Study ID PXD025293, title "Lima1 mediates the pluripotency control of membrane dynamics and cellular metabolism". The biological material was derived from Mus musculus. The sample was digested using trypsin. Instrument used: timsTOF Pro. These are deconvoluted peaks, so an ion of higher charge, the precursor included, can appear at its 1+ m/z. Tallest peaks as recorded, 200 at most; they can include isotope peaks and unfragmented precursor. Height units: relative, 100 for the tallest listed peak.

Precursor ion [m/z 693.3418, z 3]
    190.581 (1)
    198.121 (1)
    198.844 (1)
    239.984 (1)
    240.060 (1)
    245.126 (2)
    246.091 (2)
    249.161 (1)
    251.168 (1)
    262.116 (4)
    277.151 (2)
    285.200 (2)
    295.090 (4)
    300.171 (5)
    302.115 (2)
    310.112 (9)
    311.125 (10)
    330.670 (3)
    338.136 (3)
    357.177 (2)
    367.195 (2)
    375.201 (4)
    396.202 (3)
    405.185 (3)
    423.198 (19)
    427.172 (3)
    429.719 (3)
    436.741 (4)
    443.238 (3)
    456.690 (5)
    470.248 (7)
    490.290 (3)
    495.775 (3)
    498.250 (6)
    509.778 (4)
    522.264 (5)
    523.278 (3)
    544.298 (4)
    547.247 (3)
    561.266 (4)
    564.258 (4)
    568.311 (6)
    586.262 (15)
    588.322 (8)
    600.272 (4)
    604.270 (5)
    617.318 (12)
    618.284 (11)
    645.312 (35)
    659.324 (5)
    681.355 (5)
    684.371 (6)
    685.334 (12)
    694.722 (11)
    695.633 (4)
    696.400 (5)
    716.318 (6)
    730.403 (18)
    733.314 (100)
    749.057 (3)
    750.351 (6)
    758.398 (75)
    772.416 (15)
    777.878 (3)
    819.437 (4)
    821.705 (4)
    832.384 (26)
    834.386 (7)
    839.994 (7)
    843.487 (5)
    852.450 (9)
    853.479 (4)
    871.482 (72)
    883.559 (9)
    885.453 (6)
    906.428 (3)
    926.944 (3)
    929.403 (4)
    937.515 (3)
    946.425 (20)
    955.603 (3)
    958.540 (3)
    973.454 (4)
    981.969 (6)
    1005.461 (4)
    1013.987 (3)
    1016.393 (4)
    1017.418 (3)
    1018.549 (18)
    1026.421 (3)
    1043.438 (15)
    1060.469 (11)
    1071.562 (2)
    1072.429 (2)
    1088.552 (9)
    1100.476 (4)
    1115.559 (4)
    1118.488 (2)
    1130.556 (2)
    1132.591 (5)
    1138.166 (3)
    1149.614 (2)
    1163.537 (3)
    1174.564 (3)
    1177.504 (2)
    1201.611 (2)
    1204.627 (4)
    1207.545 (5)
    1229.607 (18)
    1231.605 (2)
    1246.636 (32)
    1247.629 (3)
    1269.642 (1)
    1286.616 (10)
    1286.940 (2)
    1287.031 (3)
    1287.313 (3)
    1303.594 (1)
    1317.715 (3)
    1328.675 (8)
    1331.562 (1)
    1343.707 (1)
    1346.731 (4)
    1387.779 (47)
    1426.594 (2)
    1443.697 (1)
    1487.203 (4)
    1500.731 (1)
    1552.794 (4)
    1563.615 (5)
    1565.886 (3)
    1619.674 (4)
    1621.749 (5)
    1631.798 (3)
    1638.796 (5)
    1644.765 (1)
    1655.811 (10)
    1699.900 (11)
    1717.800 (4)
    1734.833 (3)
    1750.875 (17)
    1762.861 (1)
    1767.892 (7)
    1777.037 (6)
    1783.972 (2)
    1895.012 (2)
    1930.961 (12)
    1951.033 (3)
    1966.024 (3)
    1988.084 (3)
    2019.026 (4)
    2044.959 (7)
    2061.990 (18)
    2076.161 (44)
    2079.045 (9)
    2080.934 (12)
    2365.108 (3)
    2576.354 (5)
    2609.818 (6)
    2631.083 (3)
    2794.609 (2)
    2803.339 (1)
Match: VNFHFILFNNVDGHLYE
Confidence: 99%
PTMs: none | Calculated monoisotopic mass: 2077.0058 Da | Precursor mass error: -1.1 ppm | Explained intensity: 50% | Bond coverage: 12 of 16 | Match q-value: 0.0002 | Species: Mus musculus | Order taken from the database: V1-H4, H14-L15
Matched peaks: 310.112 is internal-DGH; 311.125 is y2; 375.201 is internal-LFN; 423.198 is internal-DGHL; 470.248 is a4; 498.250 is b4; 509.778 is b8++; 561.266 is y4; 600.272 is y5-H2O; 604.270 is y10++; 617.318 is a5; 618.284 is y5; 645.312 is b5; 730.403 is a6; 733.314 is y6; 758.398 is b6; 832.384 is y7; 843.487 is a7; 871.482 is b7; 929.403 is y8-NH3; 946.425 is y8; 1018.549 is b8; 1043.438 is y9-NH3; 1060.469 is y9; 1115.559 is b9-NH3; 1132.591 is b9; 1207.545 is y10; 1229.607 is b10-NH3; 1246.636 is b10; 1247.629 is b10 13C; 1303.594 is y11-NH3; 1328.675 is b11-NH3; 1443.697 is b12-NH3; 1500.731 is b13-NH3; 1750.875 is b15-NH3; 1767.892 is b15; 1930.961 is b16